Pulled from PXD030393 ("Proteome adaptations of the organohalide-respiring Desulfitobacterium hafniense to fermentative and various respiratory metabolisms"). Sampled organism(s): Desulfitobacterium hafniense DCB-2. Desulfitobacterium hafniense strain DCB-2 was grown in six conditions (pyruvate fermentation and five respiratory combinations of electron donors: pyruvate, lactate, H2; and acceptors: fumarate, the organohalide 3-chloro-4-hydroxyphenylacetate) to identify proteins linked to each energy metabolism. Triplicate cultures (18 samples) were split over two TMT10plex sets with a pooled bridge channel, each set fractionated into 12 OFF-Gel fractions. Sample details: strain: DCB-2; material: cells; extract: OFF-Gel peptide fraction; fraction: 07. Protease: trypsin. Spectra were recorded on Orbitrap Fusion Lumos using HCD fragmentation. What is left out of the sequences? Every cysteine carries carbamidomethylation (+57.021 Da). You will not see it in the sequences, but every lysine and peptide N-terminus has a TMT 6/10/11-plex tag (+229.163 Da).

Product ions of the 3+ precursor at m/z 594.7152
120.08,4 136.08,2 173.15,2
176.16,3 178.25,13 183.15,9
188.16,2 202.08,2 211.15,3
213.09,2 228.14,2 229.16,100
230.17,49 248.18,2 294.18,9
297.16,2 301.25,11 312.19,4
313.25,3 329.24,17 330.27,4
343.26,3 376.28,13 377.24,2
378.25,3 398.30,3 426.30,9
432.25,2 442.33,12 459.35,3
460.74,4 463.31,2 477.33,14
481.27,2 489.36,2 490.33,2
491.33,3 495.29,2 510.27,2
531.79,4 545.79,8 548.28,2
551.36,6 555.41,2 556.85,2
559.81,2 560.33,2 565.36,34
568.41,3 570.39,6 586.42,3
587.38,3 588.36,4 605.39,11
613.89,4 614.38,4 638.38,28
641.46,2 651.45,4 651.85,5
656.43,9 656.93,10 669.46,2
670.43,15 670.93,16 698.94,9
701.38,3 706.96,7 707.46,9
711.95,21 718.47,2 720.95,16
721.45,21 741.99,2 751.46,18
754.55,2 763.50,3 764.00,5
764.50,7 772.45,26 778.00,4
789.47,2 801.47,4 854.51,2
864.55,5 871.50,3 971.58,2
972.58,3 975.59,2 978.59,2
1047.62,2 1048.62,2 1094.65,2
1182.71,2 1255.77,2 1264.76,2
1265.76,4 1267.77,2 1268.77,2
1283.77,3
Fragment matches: y2-H2O 211.15; y2 229.16; whole tag 230.17; internal-PLT-H2O 294.18; a1 301.25; internal-PLT 312.19; b1 329.24; b2 442.33; internal-SDK 560.33; b6(2+) 565.36; internal-KPL 568.41; b3 570.39; b7(2+) 613.89; b7(2+) isotope 614.38; internal-KPLT 669.46; b8(2+) 670.43; b8(2+) isotope 670.93; b9-H2O(2+) 711.95; b9(2+) 720.95; b9(2+) isotope 721.45; b5 772.45
Putative peptide: VLQSDKPLTIPL
ID confidence: confident
PTMs: only the fixed ones | Chemical formula: C77[13C]8H146N16[15N]2O22 | Bonds covered: 9 of 11 | Source protein: Ferredoxin (Dhaf_2795, B8FXA0) | Residues: 156-167 | Taxon: Desulfitobacterium hafniense | Precursor neutral mass: 1781.124 Da | Termini: one end was not made by the enzyme | Stretches of unproven order: S4-D5, P11-L12